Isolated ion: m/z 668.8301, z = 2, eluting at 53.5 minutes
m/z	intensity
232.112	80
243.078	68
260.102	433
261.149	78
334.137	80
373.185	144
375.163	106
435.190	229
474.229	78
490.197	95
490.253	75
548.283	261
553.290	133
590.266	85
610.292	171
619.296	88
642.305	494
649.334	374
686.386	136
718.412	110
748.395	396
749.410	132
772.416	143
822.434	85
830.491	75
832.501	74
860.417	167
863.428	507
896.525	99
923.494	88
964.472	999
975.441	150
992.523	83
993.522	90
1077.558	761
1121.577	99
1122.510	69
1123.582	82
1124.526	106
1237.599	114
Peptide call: VC[+57.0215]LTDVTIMER, 0.99
Modifications: carbamidomethylation on C2
Formula: C55H97N15O19S2
Calculated mass: 1335.6527 Da
Mass error: -5.2 ppm
Matched intensity: 59%
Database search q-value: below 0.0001
Measured neutral mass: 1335.646 Da
Order taken from the database: I8-R11
Ions assigned:
232.112	80	a2
243.078	68	?
260.102	433	b2
261.149	78	?
334.137	80	?
373.185	144	b3
375.163	106	?
435.190	229	?
474.229	78	b4
490.197	95	int(C[+57.0215]LTD)
490.253	75	?
548.283	261	y4
553.290	133	?
590.266	85	?
610.292	171	y10-H2O²⁺
619.296	88	y10²⁺
642.305	494	?
649.334	374	y5
686.386	136	?
718.412	110	?
748.395	396	y6
749.410	132	?
772.416	143	?
822.434	85	?
830.491	75	?
832.501	74	?
860.417	167	?
863.428	507	y7
896.525	99	?
923.494	88	?
964.472	999	y8
975.441	150	?
992.523	83	?
993.522	90	?
1077.558	761	y9
1121.577	99	?
1122.510	69	?
1123.582	82	?
1124.526	106	?
1237.599	114	y10

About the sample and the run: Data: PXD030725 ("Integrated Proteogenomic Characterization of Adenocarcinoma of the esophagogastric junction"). The sample was prepared from Homo sapiens. Conditions of this sample: material: esophagogastric junction tissue. Digested with trypsin. MS instrument: autoflex.